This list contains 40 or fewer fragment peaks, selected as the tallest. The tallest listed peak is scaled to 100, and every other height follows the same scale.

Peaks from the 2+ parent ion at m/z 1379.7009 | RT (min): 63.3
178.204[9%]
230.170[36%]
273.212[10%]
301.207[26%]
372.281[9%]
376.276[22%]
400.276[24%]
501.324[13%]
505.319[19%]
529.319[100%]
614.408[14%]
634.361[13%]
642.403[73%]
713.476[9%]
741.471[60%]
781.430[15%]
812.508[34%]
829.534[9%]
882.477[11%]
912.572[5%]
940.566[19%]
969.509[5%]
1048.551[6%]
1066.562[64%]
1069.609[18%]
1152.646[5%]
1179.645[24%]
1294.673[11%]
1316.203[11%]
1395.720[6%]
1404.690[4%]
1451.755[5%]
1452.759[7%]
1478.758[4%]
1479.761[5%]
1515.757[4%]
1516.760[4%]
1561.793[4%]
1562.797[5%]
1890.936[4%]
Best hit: [TMT6plex]-AVEIVAQEM[Oxidation]M[Oxidation]TDLPSTFEEK[TMT6plex]
Estimated probability: 99%
Mods: a TMT 6/10/11-plex tag on the N-terminus, oxidation on M9, oxidation on M10 and a TMT 6/10/11-plex tag on K20; Calculated monoisotopic mass: 2757.3858 Da; Share of listed intensity explained: 92%; Bonds covered: 18 of 19; Protein: Sterol carrier protein 2 (Scp2, P32020); Position in protein: 251-270; Protein's organism: Mus musculus; Measured neutral mass: 2757.387 Da
Marked peaks: 230.170 [whole tag] | 273.212 [a1] | 301.207 [b1] | 372.281 [a2] | 376.276 [y1] | 400.276 [b2] | 501.324 [a3] | 505.319 [y2] | 529.319 [b3] | 614.408 [a4] | 634.361 [y3] | 642.403 [b4] | 713.476 [a5] | 741.471 [b5] | 781.430 [y4] | 812.508 [b6] | 882.477 [y5] | 912.572 [a7] | 940.566 [b7] | 969.509 [y6] | 1048.551 [y7-H2O] | 1066.562 [y7] | 1069.609 [b8] | 1152.646 [b9-CH4SO] | 1179.645 [y8] | 1294.673 [y9] | 1395.720 [y10] | 1478.758 [y11-CH4SO] | 1479.761 [y11-CH4SO isotope] | 1515.757 [b12-CH4SO] | 1516.760 [b12-CH4SO isotope]

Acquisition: Source species: Mus musculus. Sample details: run type: fraction series; material: liver; genotype: Hlcs floxed; time: 24 h fasted; tmt mix: eGFP-injected control and iCre-injected Hlcs liver knockout; fraction: 16. Proteins were digested with trypsin. Fragmentation: HCD; instrument: Orbitrap Fusion Lumos.